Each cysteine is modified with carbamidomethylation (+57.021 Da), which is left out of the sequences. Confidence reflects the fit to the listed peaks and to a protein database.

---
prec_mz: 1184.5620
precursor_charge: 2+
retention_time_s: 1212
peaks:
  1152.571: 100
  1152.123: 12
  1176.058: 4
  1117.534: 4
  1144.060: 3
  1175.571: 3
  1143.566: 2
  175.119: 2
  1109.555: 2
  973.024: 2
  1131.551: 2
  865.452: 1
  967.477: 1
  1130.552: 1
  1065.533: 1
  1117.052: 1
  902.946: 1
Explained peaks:
* 175.12 = y1+ +R
* 865.45 = y7+
* 1065.53 = y9+ +AE
* 1109.56 = b9-CH4SO+
* 1175.57 = p-NH3++
Call: LQEEM(ox)LQREEAENTLQSFR picked at isotope +1
Conf.: possible
Alternatives: LQ(deam)EEM(ox)LQREEAENTLQSFR [unlikely]; LQEEM(ox)LQ(deam)REEAENTLQSFR [unlikely]

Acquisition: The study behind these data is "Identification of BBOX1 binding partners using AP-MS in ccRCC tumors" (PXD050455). The biological source of the sample is Homo sapiens. Recorded for this sample: material: cell-derived xenograft tumor; extract: HA-agarose immunoprecipitate, tryptic digest. For digestion, trypsin was used. Data were collected with HCD fragmentation on Q Exactive HF.